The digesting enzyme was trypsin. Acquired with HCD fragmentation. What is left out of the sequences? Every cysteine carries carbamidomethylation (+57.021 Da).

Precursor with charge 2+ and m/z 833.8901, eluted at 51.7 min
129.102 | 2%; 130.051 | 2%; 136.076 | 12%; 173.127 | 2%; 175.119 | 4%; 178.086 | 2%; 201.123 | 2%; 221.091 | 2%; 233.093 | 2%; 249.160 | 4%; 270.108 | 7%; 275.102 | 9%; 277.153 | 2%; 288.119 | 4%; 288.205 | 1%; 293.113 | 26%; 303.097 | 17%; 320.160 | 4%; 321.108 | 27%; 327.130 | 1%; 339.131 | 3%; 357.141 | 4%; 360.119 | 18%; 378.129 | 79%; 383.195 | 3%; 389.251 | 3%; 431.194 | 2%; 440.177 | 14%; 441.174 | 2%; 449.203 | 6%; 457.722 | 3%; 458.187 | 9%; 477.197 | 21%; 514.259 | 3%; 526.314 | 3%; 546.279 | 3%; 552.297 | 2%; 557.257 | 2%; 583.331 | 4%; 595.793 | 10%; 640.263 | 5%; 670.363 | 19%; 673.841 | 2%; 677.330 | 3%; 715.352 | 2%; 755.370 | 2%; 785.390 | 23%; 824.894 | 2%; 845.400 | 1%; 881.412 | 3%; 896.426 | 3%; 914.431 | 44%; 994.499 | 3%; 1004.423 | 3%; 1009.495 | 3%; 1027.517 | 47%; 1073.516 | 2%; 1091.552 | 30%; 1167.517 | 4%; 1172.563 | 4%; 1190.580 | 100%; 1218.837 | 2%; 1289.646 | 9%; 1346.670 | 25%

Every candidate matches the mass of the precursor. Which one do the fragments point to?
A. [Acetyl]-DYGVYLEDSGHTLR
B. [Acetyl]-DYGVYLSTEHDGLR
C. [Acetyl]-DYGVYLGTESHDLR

A, that is, [Acetyl]-DYGVYLEDSGHTLR. Match counts for b and y ions: 21 for A, 16 for B and 16 for C.

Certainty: almost certain, 99%
Identified fragments: y_1+ at 175.119; y_2+ at 288.205; y_3+ at 389.251; y_4+ at 526.314; y_5+ at 583.331; y_6+ at 670.363; y_7+ at 785.390; y_8+ at 914.431; y_8++ at 457.722; y_9+ at 1027.517; y_9++ at 514.259; y_10+ at 1190.580; y_10++ at 595.793; y_11+ at 1289.646; y_12+ at 1346.670; y_12++ at 673.841; y_13++ at 755.370; b_2+ at 321.108; b_3+ at 378.129; b_4+ at 477.197; b_5+ at 640.263; y_8-H2O+ at 896.426; y_8-NH3++ at 449.203; y_10-H2O+ at 1172.563; b_2-H2O+ at 303.097; b_3-H2O+ at 360.119; a_1+ at 130.051; a_2+ at 293.113; int YG at 221.091; int YL-CO at 249.160; int YL at 277.153; int YGV at 320.160; immonium Y at 136.076